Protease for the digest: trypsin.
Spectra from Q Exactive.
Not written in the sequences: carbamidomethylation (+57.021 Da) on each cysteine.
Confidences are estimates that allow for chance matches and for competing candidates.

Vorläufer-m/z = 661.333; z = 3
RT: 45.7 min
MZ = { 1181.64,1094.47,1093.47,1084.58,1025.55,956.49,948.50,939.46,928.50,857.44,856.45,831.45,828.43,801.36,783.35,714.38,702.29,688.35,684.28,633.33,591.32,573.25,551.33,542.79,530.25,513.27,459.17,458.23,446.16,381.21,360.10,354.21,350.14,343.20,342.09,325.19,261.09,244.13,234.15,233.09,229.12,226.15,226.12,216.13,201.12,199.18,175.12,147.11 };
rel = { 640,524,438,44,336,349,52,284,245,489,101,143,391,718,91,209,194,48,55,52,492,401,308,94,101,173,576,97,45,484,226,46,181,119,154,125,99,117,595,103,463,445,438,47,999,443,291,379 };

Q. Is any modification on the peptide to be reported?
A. No modification to report.

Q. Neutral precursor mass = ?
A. It is 1980.977 Da, since (m/z − 1.00728) × 3 gives that value.

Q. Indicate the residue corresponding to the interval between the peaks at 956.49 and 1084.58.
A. A difference of 128.09 is observed; it matches lysine (K), residue mass 128.09.

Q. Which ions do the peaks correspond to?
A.
y1 +K	147.11
y2 +S	234.15
y3 +F	381.21
y5 +GL	551.33
y6 +Y	714.38
y7 +N	828.43
y8 +Q	956.49
y9 +K	1084.58
y9 2+	542.79
y10 +P	1181.64
y10 2+	591.32
b2 +VE	229.12
b4 +DD	459.17
b7 +VKD	801.36
y2-H2O	216.13
y8-NH3	939.46
b7-H2O	783.35
a2	201.12
int. PK	226.15
int. KD	244.13
int. EDD-H2O	342.09
int. DVK	343.20
int. PKQ	354.21
int. EDD	360.10
int. DDVK	458.23
int. PKQNYG	688.35

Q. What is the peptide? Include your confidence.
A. VEDDVKDPKQNYGLFSK
Estimated probability: 99%